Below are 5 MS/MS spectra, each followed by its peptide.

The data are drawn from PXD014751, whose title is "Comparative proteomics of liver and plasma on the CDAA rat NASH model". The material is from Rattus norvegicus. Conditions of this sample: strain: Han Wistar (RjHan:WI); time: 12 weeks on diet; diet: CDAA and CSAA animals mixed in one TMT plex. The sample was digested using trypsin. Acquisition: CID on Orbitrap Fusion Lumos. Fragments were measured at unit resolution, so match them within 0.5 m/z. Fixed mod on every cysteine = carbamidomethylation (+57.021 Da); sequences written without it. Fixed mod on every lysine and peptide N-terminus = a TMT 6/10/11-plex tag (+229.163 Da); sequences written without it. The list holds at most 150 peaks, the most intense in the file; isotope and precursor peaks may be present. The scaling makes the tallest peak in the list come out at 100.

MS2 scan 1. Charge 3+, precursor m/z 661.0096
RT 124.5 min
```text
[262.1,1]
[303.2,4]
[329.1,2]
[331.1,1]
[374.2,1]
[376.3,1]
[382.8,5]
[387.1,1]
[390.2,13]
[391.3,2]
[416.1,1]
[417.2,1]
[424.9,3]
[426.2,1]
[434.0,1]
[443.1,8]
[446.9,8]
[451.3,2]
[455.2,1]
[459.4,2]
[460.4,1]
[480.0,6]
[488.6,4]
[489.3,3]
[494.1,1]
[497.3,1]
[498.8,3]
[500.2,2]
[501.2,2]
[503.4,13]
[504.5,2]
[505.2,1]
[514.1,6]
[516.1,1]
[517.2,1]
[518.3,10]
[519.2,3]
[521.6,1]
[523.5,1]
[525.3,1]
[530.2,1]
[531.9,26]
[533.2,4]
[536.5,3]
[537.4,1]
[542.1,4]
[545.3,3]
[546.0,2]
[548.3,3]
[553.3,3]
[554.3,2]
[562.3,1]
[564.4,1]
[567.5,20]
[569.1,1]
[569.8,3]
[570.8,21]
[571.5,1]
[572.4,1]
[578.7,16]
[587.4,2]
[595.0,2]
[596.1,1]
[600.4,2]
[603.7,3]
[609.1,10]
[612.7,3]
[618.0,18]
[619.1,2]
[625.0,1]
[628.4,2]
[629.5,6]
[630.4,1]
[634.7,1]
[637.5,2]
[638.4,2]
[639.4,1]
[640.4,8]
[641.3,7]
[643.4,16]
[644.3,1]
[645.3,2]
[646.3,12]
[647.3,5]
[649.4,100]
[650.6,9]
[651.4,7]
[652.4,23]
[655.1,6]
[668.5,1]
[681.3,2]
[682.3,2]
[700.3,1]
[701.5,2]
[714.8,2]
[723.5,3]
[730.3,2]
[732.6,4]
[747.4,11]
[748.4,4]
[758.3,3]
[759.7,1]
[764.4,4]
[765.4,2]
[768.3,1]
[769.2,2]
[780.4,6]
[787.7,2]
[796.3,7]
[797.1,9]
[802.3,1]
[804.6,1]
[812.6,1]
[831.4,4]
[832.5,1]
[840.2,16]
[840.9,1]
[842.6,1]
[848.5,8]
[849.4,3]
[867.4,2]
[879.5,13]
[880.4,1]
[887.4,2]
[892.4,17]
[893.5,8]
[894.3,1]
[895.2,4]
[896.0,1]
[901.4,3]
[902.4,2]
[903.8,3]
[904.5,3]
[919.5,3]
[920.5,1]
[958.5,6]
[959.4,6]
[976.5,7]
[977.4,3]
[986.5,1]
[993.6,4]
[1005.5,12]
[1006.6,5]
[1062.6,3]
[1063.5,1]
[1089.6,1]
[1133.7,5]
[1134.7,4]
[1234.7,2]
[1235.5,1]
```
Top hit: EEYLQIGATTQQSQR (0.99)
Calculated monoisotopic mass: 1980.0115 Da; Intensity explained: 36%; Cleavages seen: 10 of 14
Fragment ions: b7^2+ at 531.9 | b8^2+ at 567.5 | b9^2+ at 618.0 | b5 at 892.4 | b13^2+ at 840.2 | b6^2+ at 503.4 | y3 at 390.2 | y5 at 646.3 | b6 at 1005.5 | y6 at 747.4 | b9-H2O^2+ or y11^2+ at 609.1 | y4 at 518.3 | b5 13C at 893.5 | y7 at 848.5 | y9 at 976.5 | b8 at 1133.7 | b6 13C at 1006.6 | y5 13C at 647.3 | y2 at 303.2 | b8 13C at 1134.7 | b4 at 764.4 | y6 13C at 748.4 | y7 13C at 849.4 | y8 at 919.5 | y4 13C at 519.2 | y10^2+ at 545.3 | b7 at 1062.6 | y7^2+ at 424.9 | y9 13C at 977.4 | y6-NH3 at 730.3 | y3 13C at 391.3 | b4 13C at 765.4 | b7 13C at 1063.5 | y8 13C at 920.5

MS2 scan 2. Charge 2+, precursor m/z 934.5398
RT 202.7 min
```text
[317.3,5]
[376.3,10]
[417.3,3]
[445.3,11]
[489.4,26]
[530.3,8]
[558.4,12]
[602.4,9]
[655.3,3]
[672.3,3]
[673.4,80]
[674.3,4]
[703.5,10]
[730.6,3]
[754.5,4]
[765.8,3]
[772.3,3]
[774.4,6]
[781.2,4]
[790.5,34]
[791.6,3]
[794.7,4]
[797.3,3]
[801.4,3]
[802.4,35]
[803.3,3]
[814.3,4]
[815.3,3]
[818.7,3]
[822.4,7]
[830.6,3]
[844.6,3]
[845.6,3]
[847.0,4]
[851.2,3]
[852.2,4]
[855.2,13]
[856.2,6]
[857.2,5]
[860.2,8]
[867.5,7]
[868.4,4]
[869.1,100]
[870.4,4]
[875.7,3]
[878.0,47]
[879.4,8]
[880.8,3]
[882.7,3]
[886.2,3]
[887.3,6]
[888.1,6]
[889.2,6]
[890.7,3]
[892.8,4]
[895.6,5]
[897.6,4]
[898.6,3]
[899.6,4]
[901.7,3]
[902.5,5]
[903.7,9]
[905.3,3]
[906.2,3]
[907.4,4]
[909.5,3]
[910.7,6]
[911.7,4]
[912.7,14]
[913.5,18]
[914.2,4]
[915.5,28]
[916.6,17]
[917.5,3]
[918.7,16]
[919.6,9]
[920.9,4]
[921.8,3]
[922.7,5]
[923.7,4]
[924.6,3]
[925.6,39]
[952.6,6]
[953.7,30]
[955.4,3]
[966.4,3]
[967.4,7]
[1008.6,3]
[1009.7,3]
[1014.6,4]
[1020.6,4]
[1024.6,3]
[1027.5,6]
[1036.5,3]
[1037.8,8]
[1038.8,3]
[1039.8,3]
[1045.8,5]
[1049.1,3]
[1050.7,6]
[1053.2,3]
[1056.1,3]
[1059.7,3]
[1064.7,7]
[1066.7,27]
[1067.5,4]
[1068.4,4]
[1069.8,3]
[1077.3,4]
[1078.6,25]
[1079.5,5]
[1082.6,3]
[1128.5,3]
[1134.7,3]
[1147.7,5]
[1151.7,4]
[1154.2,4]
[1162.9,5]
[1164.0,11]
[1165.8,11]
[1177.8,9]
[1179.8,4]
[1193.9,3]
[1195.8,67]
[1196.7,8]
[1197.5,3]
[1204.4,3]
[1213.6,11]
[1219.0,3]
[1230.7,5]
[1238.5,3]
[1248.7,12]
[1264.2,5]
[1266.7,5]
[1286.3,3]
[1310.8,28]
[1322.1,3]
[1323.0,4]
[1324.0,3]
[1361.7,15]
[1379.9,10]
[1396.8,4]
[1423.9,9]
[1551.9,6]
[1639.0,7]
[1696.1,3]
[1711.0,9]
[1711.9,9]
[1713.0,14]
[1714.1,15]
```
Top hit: SQIDELYSTIKI (0.99)
Calculated monoisotopic mass: 1867.0708 Da; Intensity explained: 53%; Cleavages seen: 11 of 11
Fragment ions: b11^2+ at 869.1 | b4 at 673.4 | y8 at 1195.8 | prec-H2O^2+ at 925.6 | b5 at 802.4 | y5 at 790.5 | y6 at 953.7 | y9 at 1310.8 | b6 at 915.5 | y7 at 1066.7 | y2 at 489.4 | b7 at 1078.6 | b6 13C at 916.6 | b10-H2O at 1361.7 | b9-H2O at 1248.7 | b3 at 558.4 | b8 at 1165.8 | b2 at 445.3 | b10 at 1379.9 | y4 at 703.5 | y10 at 1423.9 | y3 at 602.4 | y8-H2O at 1177.8 | y8 13C at 1196.7 | a3 at 530.3 | a5 at 774.4 | y11 at 1551.9 | b9 at 1266.7 | b7 13C at 1079.5 | b1 at 317.3 | b4 13C at 674.3 | b6-H2O at 897.6 | b5 13C at 803.3 | a2 at 417.3 | y5 13C at 791.6

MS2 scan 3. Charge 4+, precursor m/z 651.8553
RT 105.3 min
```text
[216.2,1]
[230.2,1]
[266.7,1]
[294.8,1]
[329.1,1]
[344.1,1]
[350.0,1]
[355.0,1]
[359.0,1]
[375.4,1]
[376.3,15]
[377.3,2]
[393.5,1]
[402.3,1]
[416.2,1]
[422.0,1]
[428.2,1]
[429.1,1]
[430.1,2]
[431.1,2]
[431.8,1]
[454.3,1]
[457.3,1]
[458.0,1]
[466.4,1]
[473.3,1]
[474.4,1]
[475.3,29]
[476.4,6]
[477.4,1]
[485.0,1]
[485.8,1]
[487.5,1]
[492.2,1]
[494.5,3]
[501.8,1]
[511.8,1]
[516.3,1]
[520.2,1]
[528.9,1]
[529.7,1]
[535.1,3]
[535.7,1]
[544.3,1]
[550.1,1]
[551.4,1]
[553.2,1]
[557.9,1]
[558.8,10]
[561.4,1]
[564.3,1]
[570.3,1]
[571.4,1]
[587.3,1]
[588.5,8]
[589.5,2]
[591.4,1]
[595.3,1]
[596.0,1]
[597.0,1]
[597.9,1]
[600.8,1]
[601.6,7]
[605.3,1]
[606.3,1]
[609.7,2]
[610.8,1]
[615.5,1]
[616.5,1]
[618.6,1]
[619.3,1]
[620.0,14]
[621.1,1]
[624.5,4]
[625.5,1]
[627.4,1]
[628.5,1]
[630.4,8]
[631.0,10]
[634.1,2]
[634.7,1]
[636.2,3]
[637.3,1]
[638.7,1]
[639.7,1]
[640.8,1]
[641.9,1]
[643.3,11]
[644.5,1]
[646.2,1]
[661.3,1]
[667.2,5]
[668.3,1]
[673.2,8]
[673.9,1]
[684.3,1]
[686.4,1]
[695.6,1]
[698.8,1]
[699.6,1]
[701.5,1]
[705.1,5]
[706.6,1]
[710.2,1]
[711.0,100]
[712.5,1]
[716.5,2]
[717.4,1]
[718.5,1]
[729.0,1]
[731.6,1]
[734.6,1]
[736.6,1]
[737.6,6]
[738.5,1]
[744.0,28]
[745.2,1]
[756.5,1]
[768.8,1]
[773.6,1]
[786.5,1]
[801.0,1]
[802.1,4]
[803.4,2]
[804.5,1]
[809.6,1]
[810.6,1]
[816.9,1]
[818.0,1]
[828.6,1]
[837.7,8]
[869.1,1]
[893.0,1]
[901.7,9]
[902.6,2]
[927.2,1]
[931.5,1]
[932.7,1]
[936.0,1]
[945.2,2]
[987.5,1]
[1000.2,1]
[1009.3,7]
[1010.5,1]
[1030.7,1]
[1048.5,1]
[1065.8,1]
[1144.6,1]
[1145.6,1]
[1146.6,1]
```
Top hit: SNPSENEEKEAQSQLVK (0.99)
Calculated monoisotopic mass: 2603.4011 Da; Intensity explained: 52%; Cleavages seen: 9 of 16
Fragment ions: b15^3+ at 711.0 | y2 at 475.3 | y1 at 376.3 | b8^2+ at 558.8 | b12^2+ at 901.7 | y3 at 588.5 | b11^2+ at 837.7 | b14^2+ at 1009.3 | y2 13C at 476.4 | b9^2+ at 737.6 | b10^2+ at 802.1 | b13^2+ at 945.2 | y3 13C at 589.5 | y1 13C at 377.3

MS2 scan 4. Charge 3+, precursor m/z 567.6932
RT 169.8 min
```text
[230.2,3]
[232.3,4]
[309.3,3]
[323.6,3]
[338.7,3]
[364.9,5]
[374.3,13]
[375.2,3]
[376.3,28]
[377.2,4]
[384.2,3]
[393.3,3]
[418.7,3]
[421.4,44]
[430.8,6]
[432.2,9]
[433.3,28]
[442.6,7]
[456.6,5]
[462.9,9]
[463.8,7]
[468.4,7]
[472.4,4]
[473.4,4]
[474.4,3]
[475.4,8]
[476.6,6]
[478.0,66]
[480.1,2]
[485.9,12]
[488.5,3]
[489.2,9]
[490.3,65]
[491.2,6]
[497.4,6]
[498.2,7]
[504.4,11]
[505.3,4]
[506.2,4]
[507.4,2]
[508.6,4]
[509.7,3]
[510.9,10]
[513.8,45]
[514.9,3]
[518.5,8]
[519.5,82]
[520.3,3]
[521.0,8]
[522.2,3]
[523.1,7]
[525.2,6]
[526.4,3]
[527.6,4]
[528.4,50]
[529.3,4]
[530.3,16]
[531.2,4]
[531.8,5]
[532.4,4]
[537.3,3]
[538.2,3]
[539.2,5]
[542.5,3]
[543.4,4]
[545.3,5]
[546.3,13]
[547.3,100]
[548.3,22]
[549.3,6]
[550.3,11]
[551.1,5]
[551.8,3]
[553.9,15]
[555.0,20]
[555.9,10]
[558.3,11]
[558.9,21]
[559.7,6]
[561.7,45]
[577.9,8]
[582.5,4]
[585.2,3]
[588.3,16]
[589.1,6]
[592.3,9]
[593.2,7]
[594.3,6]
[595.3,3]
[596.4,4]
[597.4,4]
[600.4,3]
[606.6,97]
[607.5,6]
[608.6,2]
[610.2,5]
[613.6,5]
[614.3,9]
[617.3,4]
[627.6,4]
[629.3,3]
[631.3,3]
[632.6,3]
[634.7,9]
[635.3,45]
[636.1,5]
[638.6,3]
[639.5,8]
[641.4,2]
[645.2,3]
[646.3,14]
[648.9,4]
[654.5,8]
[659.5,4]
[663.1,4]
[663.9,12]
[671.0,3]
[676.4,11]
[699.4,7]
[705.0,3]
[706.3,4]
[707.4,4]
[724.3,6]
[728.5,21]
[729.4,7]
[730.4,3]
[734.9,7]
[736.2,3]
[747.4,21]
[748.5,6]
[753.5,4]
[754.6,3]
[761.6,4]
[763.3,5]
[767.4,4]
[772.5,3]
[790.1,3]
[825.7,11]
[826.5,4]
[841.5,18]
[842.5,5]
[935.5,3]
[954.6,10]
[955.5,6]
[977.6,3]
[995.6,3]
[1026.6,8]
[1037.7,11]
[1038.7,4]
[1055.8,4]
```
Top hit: LVTANIITVGNK (0.99)
Calculated monoisotopic mass: 1700.0602 Da; Intensity explained: 49%; Cleavages seen: 9 of 11
Fragment ions: y3 at 547.3 | b10^2+ at 606.6 | b8-H2O^2+ at 519.5 | b7^2+ at 478.0 | y2 at 490.3 | b8^2+ at 528.4 | prec-H2O^3+ at 561.7 | b6^2+ at 421.4 | y1 at 376.3 | y3 13C at 548.3 | y5 at 747.4 | b5 at 728.5 | b6 at 841.5 | y3-NH3 at 530.3 | y4 at 646.3 | y5^2+ at 374.3 | b11^2+ at 663.9 | b7 at 954.6 | b4 at 614.3 | b9^2+ at 577.9 | y5 13C at 748.5 | y2 13C at 491.2 | b7 13C at 955.5 | y1 13C at 377.2 | b3 at 543.4 | y3-NH3 13C at 531.2

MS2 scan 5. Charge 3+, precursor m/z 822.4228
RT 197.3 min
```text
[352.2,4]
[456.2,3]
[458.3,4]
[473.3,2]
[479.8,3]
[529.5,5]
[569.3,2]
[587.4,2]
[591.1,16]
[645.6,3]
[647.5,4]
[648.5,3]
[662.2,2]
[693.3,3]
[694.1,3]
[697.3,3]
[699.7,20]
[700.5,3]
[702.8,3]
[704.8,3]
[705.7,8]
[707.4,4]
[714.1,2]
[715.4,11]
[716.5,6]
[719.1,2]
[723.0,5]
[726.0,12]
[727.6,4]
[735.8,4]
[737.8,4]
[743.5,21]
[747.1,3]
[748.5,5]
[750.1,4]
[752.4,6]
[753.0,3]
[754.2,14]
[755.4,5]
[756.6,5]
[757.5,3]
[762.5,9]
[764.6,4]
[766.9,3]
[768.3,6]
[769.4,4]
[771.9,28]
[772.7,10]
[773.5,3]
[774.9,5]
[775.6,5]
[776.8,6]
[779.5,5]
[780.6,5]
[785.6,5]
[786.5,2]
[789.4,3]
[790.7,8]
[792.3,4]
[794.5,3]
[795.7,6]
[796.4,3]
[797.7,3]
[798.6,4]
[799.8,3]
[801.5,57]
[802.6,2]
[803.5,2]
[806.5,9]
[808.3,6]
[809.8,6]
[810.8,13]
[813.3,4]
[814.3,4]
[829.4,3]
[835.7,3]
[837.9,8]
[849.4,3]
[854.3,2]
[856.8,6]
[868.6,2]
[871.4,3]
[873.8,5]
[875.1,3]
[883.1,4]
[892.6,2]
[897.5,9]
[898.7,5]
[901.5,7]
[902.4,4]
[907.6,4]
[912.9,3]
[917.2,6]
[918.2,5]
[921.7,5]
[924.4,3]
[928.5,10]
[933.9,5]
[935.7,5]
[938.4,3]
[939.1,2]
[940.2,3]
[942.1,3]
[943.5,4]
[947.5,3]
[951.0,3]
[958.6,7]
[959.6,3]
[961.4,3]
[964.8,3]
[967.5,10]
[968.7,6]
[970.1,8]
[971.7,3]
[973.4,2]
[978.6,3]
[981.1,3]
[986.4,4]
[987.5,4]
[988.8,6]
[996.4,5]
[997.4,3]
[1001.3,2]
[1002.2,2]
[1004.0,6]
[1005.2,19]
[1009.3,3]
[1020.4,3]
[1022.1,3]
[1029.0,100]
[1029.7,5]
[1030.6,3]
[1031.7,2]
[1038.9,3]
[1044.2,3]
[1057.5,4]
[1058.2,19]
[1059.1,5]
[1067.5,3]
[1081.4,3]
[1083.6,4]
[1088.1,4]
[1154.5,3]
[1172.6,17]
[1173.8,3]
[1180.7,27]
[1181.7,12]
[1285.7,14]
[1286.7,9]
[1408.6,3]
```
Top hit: IDGAEWGVDLPSVEAQLGSHR (0.99)
Calculated monoisotopic mass: 2464.2549 Da; Intensity explained: 16%; Cleavages seen: 9 of 20
Fragment ions: y11 at 1180.7 | b9 at 1172.6 | y11^2+ at 591.1 | b10 at 1285.7 | y11 13C at 1181.7 | b5 at 715.4 | y8 at 897.5 | b10 13C at 1286.7 | b6 at 901.5 | b5 13C at 716.5 | y8 13C at 898.7 | b2 at 458.3 | y10 at 1083.6 | b6 13C at 902.4 | y4 at 456.2 | b9 13C at 1173.8 | y5 at 569.3